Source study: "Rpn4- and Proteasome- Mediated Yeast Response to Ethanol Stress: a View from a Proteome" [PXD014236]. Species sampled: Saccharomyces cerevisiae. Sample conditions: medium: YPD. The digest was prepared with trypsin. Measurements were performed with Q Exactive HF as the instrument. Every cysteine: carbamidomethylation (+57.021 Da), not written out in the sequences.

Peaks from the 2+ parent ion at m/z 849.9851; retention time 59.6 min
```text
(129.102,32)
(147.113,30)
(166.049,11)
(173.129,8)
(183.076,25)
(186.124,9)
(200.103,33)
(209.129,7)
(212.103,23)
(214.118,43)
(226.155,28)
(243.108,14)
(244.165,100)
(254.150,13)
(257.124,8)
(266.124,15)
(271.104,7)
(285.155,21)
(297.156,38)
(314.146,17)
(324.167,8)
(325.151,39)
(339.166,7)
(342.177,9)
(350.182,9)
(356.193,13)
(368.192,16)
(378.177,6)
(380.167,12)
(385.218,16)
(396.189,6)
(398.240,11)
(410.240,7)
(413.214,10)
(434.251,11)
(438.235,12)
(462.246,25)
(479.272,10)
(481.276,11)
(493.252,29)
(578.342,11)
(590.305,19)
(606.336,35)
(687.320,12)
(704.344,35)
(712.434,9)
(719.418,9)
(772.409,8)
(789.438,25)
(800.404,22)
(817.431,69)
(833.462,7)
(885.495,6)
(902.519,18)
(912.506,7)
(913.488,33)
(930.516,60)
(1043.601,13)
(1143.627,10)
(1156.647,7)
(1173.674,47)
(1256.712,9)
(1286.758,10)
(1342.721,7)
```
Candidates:
1. AQGGVLPNIHQNLLPK (confident)
Monoisotopic mass: 1697.9577 Da
Mass error: -1.2 ppm
Backbone bonds with an ion: 9 of 15
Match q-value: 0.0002
Peptide ends: one end was not made by the enzyme
Residues whose order the peaks leave open: A1-Q2, P7-H10, Q11-L13
Fragment matches:
y1-H2O+ 129.102
y1+ 147.113
b2-NH3+ 183.076
b2+ 200.103
GGV internal 214.118
y2-H2O+ 226.155
QGG internal 243.108
y2+ 244.165
b3+ 257.124
b4+ 314.146
QGGV internal 342.177
QNL internal 356.193
HQN internal 380.167
a5+ 385.218
b5-NH3+ 396.189
b5+ 413.214
PNIH internal 462.246
NIHQ internal 493.252
PNIHQ internal 590.305
PNIHQN internal 704.344
y6+ 712.434
y10-NH3+ 1156.647
y10+ 1173.674
y11+ 1286.758
b13+ 1342.721